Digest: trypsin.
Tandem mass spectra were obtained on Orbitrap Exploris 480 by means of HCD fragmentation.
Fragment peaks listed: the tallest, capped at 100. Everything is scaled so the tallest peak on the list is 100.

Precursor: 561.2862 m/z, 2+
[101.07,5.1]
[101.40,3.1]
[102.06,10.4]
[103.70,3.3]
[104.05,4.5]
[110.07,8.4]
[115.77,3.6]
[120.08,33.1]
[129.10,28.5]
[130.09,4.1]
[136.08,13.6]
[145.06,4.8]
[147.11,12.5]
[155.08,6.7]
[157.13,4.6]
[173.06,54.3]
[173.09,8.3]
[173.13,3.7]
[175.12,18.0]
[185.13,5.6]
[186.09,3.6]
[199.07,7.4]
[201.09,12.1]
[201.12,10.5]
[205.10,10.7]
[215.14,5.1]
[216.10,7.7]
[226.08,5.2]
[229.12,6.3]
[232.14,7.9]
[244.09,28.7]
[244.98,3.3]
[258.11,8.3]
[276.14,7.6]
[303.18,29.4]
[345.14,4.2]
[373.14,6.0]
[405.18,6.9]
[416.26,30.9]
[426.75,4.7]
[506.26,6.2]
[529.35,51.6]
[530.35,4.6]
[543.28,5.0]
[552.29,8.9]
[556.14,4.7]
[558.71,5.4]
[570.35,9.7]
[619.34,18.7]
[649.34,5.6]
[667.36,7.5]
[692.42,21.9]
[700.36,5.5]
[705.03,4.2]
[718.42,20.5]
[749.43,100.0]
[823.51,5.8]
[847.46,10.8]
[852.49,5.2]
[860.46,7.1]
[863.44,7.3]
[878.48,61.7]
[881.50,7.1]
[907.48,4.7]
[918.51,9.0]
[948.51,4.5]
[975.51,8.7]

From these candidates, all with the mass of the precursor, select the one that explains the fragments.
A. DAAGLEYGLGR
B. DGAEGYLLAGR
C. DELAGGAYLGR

Chosen: B (DGAEGYLLAGR).

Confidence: 0.99
Annotated peaks:
102.06: immonium E
136.08: immonium Y
145.06: a2+
157.13: LA-CO internal
173.06: b2+
173.09: AE-CO internal
175.12: y1+
185.13: LA internal
201.09: AE internal
216.10: a3+
226.08: b3-H2O+
232.14: y2+
244.09: b3+
258.11: GAE internal
303.18: y3+
345.14: a4+
373.14: b4+
416.26: y4+
529.35: y5+
692.42: y6+
749.43: y7+
860.46: y8-H2O+
878.48: y8+
Probably mixed in: FGAEVLETTR (2+), giving b2+ 205.10, b3+ 276.14, b4+ 405.18, y5+ 619.34, y6+ 718.42, y7+ 847.46, y9+ 975.51